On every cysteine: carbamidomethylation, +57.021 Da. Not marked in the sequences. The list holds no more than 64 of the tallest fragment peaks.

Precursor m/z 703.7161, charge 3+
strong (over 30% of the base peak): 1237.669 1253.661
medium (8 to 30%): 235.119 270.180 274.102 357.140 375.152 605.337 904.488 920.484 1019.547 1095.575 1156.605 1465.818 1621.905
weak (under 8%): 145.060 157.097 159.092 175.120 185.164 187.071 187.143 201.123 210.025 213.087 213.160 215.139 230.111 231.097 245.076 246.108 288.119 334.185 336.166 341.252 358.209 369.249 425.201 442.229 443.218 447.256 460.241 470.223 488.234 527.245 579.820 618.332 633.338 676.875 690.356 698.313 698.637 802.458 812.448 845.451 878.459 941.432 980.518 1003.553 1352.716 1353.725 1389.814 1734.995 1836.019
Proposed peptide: SGETLGVLVPHVGEIPVSYR
ID confidence: 99%
Precursor mass error: -0.1 ppm
Matched intensity: 69%
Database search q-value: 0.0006
Observed mass: 2108.126 Da
Order not shown by the fragments: S1-G2, G6-V7, G13-Y19
Identified fragments:
| m/z | ion |
|---|---|
| 175.120 | y1 |
| 920.484 | y8 |
| 1019.547 | y9 |
| 1156.605 | y10 |
| 1253.661 | y11 |
| 1352.716 | y12 |
| 676.875 | y12^2 |
| 1465.818 | y13 |
| 1621.905 | y15 |
| 1734.995 | y16 |
| 1836.019 | y17 |
| 145.060 | b2 |
| 274.102 | b3 |
| 375.152 | b4 |
| 488.234 | b5 |
| 845.451 | y7-18 |
| 618.332 | y11-18^2 |
| 802.458 | y15-18^2 |
| 357.140 | b4-18 |
| 470.223 | b5-18 |
| 527.245 | b6-18 |
| 246.108 | a3 |
| 460.241 | a5 |
| 157.097 | internal GV |
| 185.164 | internal VL-28 |
| 187.071 | internal GE |
| 187.143 | internal TL-28 |
| 213.087 | internal ET-18 |
| 213.160 | internal VL |
| 215.139 | internal TL |
| 231.097 | internal ET |
| 235.119 | internal PH |
| 270.180 | internal LGV |
| 288.119 | internal GET |
| 334.185 | internal VPH |
| 369.249 | internal GVLV |
| 633.338 | internal PHVGEI |

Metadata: Proteolysis was carried out with trypsin. Spectra were acquired on Q Exactive Plus.